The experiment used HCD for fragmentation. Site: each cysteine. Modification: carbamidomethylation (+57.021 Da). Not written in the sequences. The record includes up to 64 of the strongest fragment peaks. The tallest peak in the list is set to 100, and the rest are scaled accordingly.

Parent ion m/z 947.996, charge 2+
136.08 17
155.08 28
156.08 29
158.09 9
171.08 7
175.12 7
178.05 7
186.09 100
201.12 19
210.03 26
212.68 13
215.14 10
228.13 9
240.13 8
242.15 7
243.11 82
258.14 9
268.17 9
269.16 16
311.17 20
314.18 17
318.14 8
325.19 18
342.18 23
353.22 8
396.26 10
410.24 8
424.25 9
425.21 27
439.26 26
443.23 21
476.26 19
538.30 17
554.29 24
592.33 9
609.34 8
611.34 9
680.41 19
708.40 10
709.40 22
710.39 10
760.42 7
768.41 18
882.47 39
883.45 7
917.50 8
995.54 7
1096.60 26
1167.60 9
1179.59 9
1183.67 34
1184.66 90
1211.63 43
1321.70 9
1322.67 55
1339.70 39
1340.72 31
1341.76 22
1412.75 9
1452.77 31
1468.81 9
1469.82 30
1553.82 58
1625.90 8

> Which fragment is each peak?
b2: 186.09
b3: 243.11
y14: 1553.82
y12-NH3: 1322.67
y11: 1211.63
y12: 1339.70
y8: 882.47
y13: 1452.77
y1: 156.08
b5-H2O: 425.21
y4: 439.26
y10: 1096.60
y5: 554.29
b4: 342.18
b5: 443.23
int VT: 201.12
b6-H2O: 538.30
a4: 314.18
y2: 269.16
int TI: 215.14
a2: 158.09
int GVT: 258.14
int LN: 228.13
int GVT-H2O: 240.13
y9: 995.54
int IQ: 242.15

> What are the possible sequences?
NAGVTIQDTLNTLDGLLH
Conf.: firm
Not ruled out: none

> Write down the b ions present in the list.
b2, b3, b4 and b5.